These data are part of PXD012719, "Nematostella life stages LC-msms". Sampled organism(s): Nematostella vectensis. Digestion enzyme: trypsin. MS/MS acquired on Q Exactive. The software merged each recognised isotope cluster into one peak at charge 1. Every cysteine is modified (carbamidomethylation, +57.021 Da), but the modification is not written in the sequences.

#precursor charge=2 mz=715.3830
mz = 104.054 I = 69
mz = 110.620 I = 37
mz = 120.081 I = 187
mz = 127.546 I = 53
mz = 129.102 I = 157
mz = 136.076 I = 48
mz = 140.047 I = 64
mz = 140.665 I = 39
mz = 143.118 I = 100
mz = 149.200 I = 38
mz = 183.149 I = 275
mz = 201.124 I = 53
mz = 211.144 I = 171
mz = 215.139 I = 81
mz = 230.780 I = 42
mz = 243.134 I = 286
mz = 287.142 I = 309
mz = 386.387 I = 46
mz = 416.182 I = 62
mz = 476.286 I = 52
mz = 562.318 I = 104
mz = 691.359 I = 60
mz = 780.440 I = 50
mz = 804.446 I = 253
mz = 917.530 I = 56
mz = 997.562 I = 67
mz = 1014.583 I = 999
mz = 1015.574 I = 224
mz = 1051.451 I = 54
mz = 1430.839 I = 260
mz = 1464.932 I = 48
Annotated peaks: 562.318 -> y5, 691.359 -> y6, 804.446 -> y7, 917.530 -> y8, 1014.583 -> y9, 287.142 -> b2, 416.182 -> b3, 129.102 -> y1-H2O, 997.562 -> y9-NH3, 183.149 -> int. PI-CO, 201.124 -> int. SL, 211.144 -> int. PI, 215.139 -> int. LE-CO, 243.134 -> int. LE, 104.054 -> imm(M)
Putative IDs: {"(+42.01)-MLEPILESLNTK": "confident"}
Modified residues: acetylation on the N-terminus; Formula: C63H108N14O21S; Precursor mass error: -1.4 ppm; Matched intensity: 69%; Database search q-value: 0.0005; Order not shown by the fragments: M1-L2, S8-K12